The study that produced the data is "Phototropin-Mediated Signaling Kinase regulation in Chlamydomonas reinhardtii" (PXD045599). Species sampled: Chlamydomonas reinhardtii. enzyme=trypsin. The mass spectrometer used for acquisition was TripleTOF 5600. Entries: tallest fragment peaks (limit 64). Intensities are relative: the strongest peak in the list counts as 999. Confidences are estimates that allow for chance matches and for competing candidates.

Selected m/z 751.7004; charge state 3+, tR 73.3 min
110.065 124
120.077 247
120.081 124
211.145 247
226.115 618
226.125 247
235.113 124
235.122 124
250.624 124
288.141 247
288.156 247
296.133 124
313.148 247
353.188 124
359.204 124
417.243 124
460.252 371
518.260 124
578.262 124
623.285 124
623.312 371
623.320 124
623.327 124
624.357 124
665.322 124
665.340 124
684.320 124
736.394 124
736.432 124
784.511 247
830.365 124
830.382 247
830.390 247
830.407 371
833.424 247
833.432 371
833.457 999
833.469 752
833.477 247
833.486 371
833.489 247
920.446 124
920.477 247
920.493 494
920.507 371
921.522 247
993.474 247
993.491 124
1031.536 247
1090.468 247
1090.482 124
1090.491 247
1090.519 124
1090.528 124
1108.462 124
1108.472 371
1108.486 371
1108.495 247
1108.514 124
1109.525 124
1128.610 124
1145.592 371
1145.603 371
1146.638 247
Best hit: HPATFEFYDPQSPIYTSPR
Confidence: 0.99
Formula: C105H145N25O31 | Calculated monoisotopic mass: 2252.0538 Da | Explained intensity: 29% | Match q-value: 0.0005 | From protein: Glucose-1-phosphate adenylyltransferase (CHLRE_13g567950v5, A0A2K3CZF3) | Observed mass: 2252.079 Da
Peak annotations: y3 (359.204); y4 (460.252); y5 (623.312); y6 (736.394); y7 (833.457); y8 (920.477); y10 (1145.592); b2 (235.122); b7 (830.382); b9 (1108.472); y9-NH3 (1031.536); b3-H2O (288.141); b9-H2O (1090.468); int(PQS) (313.148); imm. F (120.081)